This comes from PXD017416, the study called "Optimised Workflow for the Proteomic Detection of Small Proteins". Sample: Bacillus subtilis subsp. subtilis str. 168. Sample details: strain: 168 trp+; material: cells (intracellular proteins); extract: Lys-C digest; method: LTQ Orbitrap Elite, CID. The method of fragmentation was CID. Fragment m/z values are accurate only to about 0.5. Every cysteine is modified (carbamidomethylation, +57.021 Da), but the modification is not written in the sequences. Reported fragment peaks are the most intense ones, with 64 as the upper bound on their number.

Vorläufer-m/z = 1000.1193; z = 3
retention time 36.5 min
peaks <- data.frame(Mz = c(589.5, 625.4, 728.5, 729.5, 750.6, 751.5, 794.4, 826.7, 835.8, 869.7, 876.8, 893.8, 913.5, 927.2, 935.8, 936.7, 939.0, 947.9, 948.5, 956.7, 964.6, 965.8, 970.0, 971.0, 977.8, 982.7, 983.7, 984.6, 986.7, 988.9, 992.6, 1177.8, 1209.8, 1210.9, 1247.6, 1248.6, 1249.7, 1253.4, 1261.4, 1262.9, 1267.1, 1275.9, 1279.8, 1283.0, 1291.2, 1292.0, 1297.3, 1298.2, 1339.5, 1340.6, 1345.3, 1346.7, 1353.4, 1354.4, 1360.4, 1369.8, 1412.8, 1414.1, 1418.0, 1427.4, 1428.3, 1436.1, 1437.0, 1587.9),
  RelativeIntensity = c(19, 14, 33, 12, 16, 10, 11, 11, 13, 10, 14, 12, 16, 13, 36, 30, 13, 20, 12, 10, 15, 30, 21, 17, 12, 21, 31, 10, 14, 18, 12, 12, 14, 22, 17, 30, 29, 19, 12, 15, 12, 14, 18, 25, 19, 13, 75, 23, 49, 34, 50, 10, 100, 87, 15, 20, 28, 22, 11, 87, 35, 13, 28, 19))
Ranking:
1. VYRGCNIENAAYSMCNCAERTALFK [0.90]
Modified residues: only the fixed ones | Elemental formula: C125H196N38O40S4 | Monoisotopic mass: 2997.3354 Da | Intensity explained: 24% | Order taken from the database: V1-E8, N9-A10, S13-M14, N16-C17, A18-R20, A22-L23, F24-K25
Peak annotations:
- b10++, 589.5
- y13++, 794.4
- y8+, 935.8
- a8+, 964.6
- b8+, 992.6
- b10+, 1177.8
- y10+, 1209.8
- b20++, 1210.9
- b11+, 1248.6
- b11+ isotope, 1249.7
- b21++, 1261.4
- b23++, 1353.4
- y11+, 1369.8
- b24-H2O++, 1418.0
- y13+, 1587.9